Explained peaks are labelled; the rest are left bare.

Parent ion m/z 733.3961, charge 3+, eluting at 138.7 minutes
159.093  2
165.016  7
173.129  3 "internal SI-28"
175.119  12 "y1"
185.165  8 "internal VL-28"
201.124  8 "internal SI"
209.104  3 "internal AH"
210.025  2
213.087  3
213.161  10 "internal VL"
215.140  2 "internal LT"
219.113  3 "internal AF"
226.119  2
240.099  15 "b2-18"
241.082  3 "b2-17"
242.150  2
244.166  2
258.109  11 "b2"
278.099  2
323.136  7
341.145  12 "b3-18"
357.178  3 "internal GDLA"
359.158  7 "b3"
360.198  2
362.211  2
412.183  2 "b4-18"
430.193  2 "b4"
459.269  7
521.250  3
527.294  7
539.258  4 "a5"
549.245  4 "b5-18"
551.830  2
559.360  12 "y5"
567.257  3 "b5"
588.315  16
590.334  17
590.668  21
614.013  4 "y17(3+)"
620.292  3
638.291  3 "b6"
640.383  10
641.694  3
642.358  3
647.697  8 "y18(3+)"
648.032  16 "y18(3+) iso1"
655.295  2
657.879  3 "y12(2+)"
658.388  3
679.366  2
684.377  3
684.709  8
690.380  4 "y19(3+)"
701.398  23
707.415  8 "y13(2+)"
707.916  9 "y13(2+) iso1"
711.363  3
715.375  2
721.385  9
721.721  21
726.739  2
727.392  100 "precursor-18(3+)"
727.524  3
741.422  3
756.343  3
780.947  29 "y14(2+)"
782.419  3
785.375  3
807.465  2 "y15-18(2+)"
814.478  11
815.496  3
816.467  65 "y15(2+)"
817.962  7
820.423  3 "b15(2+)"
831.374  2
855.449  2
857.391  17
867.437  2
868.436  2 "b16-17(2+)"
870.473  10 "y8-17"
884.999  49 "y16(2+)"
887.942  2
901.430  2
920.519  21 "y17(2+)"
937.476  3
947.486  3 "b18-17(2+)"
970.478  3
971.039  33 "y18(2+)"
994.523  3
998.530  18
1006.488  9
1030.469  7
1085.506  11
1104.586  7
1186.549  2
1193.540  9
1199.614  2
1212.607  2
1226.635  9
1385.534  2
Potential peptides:
1. EQTAHAFVNVLTRGDLASIR - 0.90
Modifications: none; Chemical formula: C95H156N30O30; Calculated mass: 2197.1604 Da; Error: +2.8 ppm; Bond coverage: 10 of 19; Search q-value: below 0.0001; Protein match: Fatty acid synthase (Fasn, P19096); Location: 1519-1538; Taxon: Mus musculus

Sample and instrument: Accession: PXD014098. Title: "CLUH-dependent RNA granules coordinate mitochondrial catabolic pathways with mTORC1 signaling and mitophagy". Sample species: Mus musculus. Sample details: material: primary hepatocytes; genotype: liver-specific Cluh knockout. Digestion was done with trypsin. The mass spectrometer used was Q Exactive, with HCD as the fragmentation method.